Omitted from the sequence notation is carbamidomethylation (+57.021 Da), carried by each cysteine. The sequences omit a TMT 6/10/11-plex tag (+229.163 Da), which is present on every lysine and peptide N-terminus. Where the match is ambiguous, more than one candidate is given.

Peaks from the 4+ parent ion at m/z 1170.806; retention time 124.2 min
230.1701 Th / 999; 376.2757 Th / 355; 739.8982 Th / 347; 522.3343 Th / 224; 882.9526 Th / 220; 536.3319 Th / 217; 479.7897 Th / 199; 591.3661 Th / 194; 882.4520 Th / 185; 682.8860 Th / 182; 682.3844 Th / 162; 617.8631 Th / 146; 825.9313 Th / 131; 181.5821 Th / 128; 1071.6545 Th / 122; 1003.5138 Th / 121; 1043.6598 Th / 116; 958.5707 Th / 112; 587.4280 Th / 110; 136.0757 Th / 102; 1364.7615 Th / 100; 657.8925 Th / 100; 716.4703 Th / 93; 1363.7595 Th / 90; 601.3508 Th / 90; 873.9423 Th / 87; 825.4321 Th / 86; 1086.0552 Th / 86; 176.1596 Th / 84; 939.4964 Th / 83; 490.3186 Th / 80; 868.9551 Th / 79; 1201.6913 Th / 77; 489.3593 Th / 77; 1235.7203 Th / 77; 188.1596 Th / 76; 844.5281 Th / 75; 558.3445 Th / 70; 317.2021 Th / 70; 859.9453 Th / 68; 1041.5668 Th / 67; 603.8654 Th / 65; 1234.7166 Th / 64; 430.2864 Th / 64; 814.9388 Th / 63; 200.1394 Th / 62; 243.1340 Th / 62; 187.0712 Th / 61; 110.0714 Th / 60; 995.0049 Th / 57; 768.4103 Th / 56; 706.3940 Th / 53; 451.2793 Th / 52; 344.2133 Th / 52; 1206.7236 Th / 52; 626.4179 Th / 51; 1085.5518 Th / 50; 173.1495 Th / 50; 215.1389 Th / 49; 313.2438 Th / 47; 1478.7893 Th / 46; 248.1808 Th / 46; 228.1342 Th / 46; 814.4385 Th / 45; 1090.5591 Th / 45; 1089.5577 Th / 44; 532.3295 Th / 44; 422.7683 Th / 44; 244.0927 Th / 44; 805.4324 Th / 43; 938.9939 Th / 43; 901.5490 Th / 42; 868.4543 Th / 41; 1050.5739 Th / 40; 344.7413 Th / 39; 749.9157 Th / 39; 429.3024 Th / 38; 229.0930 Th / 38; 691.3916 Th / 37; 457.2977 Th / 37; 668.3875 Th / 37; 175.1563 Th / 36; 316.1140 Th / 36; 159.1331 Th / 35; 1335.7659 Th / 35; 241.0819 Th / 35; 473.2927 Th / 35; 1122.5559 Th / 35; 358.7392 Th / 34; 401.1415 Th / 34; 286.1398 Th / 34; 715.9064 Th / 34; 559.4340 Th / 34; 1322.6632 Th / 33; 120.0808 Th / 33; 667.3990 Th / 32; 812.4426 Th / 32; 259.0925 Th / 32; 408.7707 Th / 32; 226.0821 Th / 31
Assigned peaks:
mz,ion
376.28,y1+
490.32,y2+
591.37,y3+
706.39,y4+
532.33,y5++
587.43,b1+
716.47,b2+
358.74,b2++
844.53,b3+
422.77,b3++
901.55,b4+
451.28,b4++
958.57,b5+
479.79,b5++
1071.65,b6+
536.33,b6++
1234.72,b7+
617.86,b7++
1363.76,b8+
682.38,b8++
473.29,y2-NH3+
559.43,a1+
1043.66,a6+
1206.72,a7+
1335.77,a8+
228.13,GGL internal
286.14,VGE internal
316.11,GEE internal
136.08,imm(Y)
230.17,tag ion
682.89,b8++ isotope
1235.72,b7+ isotope
1364.76,b8+ isotope
Sequence: KEQGGLYENGNNIEIVGEENIES[Phospho]DIS[Phospho]S[Phospho]KDTNK (moderate)
Precursor neutral mass: 4679.195 Da

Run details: Biological source: Plasmodium falciparum 3D7. Recorded for this sample: strain: 3D7 DiCre PP7-HA:loxP; material: schizonts (saponin-lysed parasite pellet); medium: RPMI 1640 with Albumax II in human erythrocytes; extract: SMOAC phosphopeptide enrichment, basic reversed-phase fractionation; tmt channels: vehicle (DMSO) vs rapamycin-induced PP7 disruption, 5 each; fraction: fraction 4. The protease here was trypsin. Measured on Orbitrap Eclipse (HCD).